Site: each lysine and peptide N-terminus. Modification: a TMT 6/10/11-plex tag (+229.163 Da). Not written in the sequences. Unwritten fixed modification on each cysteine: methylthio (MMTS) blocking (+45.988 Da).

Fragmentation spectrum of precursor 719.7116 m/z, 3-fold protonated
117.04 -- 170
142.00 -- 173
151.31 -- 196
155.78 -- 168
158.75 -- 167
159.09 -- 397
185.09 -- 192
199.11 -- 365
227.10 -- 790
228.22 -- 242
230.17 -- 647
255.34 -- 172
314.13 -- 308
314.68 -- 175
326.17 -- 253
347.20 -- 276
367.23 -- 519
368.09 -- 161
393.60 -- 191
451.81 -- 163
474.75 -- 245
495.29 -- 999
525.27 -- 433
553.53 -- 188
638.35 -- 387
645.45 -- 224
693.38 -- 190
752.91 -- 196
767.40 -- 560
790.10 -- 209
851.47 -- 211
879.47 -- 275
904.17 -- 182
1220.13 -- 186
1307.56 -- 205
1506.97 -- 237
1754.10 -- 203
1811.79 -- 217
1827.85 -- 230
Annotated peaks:
ion	m/z
y2+ +CK	525.27
y3+ +L	638.35
y4+ +E	767.40
b1+ +H	367.23
b2+ +Q	495.29
b4+ +PT	693.38
b4++	347.20
b5+ +W	879.47
b6-H2O++	474.75
a5+	851.47
internal SPE	314.13
internal PEV	326.17
W immonium	159.09
intact tag	230.17
What it could be:
1. HQPTWSPEVVELCK [almost certain, 99%]
Modifications: only the fixed ones
Theoretical neutral mass: 2156.1164 Da
Explained intensity: 50%
Bond coverage: 7 of 13
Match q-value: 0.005
Species: Oryctolagus cuniculus
Measured neutral mass: 2156.113 Da
Order not fixed by the main ion series: P3-T4, S6-V10, C13-K14

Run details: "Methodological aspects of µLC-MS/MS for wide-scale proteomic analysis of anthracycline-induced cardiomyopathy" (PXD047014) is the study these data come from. The sample originates from Oryctolagus cuniculus. Conditions of this sample: strain: New Zealand White; material: left ventricular myocardium; tmt channels: daunorubicin-treated and saline control, 3 animals each. The protease here was trypsin. The mass spectrometer used was Q Exactive, with HCD as the fragmentation method.